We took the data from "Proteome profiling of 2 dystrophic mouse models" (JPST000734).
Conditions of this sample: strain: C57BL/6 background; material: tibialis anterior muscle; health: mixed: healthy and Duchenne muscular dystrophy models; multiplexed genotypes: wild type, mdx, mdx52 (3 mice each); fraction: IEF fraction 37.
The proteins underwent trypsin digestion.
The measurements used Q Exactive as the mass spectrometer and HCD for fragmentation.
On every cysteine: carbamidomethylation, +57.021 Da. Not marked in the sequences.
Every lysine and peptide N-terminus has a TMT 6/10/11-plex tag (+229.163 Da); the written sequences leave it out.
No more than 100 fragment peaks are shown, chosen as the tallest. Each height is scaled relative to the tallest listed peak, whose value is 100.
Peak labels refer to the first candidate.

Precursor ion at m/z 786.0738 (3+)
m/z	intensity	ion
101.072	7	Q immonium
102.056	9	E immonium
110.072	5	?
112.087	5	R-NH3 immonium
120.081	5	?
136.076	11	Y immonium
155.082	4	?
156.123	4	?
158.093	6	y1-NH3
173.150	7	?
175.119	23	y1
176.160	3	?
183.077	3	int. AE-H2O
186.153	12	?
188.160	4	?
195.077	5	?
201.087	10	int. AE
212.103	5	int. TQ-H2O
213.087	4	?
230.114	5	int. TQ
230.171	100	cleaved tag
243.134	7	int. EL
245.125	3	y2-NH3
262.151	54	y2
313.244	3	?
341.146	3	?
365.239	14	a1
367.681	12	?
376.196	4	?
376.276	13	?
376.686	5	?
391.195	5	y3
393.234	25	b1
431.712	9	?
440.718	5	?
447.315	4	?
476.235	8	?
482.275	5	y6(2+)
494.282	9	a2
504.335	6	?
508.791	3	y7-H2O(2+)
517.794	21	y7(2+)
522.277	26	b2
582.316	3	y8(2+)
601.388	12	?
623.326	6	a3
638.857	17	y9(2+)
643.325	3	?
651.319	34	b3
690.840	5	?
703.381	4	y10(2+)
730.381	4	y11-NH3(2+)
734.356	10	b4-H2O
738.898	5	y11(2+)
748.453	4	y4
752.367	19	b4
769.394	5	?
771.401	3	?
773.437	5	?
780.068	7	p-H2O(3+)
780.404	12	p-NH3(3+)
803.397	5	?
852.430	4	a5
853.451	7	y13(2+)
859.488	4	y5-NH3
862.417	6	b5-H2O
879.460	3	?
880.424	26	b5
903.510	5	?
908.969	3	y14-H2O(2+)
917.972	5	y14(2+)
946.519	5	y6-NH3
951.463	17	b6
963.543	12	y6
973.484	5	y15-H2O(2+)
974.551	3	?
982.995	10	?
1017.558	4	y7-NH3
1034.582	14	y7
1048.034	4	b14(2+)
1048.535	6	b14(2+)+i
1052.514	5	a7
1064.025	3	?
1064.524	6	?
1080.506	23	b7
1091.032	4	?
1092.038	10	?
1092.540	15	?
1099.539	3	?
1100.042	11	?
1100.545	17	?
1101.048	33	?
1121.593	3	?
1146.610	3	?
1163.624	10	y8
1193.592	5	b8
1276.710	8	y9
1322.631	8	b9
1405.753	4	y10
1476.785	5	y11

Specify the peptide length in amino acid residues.
It contains 16 residues.

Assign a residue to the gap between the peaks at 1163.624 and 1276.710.
Gap of 113.086 observed, consistent with residue mass 113.084 for leucine or isoleucine (L/I).

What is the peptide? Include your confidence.
1) YEETQAELEASQKESR	confident